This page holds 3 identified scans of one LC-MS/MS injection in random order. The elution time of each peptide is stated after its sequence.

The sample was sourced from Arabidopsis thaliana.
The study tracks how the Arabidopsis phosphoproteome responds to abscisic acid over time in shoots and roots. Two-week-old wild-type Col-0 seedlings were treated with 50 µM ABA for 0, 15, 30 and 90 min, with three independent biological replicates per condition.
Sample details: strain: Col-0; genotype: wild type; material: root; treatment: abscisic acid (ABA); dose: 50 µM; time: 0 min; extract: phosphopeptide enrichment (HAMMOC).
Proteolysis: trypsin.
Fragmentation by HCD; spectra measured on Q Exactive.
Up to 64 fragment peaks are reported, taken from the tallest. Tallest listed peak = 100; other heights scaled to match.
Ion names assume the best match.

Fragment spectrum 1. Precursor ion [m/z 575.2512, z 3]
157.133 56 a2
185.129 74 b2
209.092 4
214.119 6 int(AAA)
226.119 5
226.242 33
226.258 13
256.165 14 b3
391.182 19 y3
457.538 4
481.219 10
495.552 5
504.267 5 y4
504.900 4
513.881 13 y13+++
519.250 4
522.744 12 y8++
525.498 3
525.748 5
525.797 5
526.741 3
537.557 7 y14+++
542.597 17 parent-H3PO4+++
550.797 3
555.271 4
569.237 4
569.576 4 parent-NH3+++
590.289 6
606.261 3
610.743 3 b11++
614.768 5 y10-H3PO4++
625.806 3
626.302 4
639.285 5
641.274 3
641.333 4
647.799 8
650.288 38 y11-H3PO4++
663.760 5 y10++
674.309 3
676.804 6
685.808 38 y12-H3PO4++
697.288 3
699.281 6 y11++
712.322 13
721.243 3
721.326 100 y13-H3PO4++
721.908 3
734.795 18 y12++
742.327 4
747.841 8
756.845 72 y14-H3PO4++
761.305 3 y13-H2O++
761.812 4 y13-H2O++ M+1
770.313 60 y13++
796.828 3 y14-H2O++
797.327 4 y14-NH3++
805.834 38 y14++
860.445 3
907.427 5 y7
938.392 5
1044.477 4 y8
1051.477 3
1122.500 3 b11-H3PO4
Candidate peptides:
1. IAAAAS[+79.9663]DHHEHIKDE | secure
Retention time: 20.4 min

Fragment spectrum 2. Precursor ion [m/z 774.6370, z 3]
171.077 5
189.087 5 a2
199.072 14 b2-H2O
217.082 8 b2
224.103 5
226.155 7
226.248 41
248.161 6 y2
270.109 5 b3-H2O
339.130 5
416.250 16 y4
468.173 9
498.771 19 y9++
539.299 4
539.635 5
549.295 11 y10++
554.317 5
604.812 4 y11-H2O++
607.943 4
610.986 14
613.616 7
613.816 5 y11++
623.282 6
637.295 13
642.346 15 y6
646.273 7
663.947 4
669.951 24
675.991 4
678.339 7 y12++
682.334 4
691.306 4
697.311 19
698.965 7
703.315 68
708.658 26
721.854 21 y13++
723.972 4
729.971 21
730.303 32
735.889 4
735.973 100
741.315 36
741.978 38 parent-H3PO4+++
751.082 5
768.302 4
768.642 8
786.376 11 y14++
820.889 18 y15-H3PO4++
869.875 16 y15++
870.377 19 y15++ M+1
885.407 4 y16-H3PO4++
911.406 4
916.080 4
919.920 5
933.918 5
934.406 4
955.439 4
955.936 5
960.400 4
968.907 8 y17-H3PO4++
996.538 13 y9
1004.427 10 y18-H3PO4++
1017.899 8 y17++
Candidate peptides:
1. ESAS[+79.9663]ES[+79.9663]ESEETPKEPEPATK | secure
Retention time: 33.3 min

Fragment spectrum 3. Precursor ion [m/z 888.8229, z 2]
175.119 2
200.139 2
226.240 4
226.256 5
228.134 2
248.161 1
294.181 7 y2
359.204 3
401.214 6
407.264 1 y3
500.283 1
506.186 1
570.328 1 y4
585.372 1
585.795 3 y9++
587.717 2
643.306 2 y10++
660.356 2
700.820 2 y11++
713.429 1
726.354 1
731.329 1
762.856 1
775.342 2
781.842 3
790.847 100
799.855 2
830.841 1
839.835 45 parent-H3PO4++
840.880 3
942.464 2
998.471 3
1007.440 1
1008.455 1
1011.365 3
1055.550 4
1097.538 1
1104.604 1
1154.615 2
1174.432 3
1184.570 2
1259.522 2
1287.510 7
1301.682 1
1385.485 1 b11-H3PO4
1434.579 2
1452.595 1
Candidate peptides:
1. [+42.0106]-S[+79.9663]S[+79.9663]DDEGREEYLFK | secure
Retention time: 76.8 min